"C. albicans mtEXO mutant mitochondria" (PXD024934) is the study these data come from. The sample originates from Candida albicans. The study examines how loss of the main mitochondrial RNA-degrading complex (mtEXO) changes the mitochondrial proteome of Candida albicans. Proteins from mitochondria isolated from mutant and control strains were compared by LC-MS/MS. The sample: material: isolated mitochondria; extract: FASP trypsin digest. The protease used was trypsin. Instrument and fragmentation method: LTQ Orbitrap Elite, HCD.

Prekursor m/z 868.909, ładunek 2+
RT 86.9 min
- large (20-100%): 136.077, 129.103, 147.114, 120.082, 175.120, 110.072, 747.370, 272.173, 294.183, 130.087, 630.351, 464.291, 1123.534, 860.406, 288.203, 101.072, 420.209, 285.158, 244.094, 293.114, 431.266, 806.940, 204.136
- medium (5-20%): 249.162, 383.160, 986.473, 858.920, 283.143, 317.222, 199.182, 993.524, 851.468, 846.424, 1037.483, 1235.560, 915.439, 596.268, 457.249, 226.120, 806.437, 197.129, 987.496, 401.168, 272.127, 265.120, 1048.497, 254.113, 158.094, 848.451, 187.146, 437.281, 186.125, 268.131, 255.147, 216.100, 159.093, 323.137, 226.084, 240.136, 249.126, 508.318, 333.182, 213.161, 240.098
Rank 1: QDPSSVHASWNAYFK (near certain)
Chemical formula: C79H109N21O24; Cleavages seen: 7 of 14; From protein: 2-oxoglutarate dehydrogenase, mitochondrial (KGD1, A0A1D8PJ26); Position in protein: 55-69; Organism: Candida albicans; Stretches of unproven order: Q1-D2, P3-V6, S9-A12
Ion assignments: 147.114: y1; 294.183: y2; 457.249: y3; 915.439: y7; 986.473: y8; 1123.534: y9; 747.370: y13^2; 244.094: b2; 129.103: y1-H2O; 130.087: y1-NH3; 226.084: b2-H2O; 323.137: b3-H2O; 596.268: b6-H2O; 101.072: a1; 216.100: a2; 860.406: precursor-NH3^2; 254.113: PSS-H2O internal; 272.127: PSS internal; 110.072: imm H; 120.082: imm F; 136.077: imm Y; 159.093: imm W